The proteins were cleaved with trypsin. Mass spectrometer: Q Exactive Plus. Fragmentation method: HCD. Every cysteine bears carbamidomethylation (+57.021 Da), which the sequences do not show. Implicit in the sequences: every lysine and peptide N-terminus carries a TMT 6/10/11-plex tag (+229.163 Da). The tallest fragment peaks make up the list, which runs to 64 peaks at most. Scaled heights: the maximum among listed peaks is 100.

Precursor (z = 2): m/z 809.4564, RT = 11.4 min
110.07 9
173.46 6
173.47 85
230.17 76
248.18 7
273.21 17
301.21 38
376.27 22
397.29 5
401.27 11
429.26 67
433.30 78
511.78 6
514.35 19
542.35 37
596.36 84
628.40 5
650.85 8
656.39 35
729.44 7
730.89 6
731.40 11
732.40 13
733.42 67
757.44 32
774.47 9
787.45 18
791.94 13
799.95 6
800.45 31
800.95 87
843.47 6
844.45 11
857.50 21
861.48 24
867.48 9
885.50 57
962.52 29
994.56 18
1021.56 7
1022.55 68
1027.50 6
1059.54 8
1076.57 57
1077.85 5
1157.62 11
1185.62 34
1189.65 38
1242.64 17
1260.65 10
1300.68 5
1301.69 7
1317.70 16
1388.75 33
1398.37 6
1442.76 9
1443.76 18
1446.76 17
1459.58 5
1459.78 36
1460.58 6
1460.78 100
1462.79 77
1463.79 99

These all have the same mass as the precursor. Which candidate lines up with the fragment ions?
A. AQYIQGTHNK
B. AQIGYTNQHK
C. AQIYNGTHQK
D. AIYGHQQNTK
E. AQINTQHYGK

E, peptide AQINTQHYGK. Matches among the b and y ions: 6 for A, 8 for B, 8 for C, 4 for D and 19 for E.

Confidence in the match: 99%
Marked peaks: Imm-H (110.07); intact tag (230.17); a1 (273.21); b1 (301.21); y1 (376.27); a2 (401.27); b2 (429.26); y2 (433.30); b7++ (511.78); a3 (514.35); b3 (542.35); y3 (596.36); a4 (628.40); y9-NH3++ (650.85); b4 (656.39); a5 (729.44); y4 (733.42); b5 (757.44); parent-H2O++ (800.45); parent-NH3++ (800.95); y5-NH3 (844.45); a6 (857.50); y5 (861.48); b6-H2O (867.48); b6 (885.50); y6 (962.52); a7 (994.56); b7 (1022.55); y7-NH3 (1059.54); y7 (1076.57); a8 (1157.62); b8 (1185.62); y8 (1189.65); b9 (1242.64); y9-NH3 (1300.68); y9-NH3 isotope (1301.69); y9 (1317.70)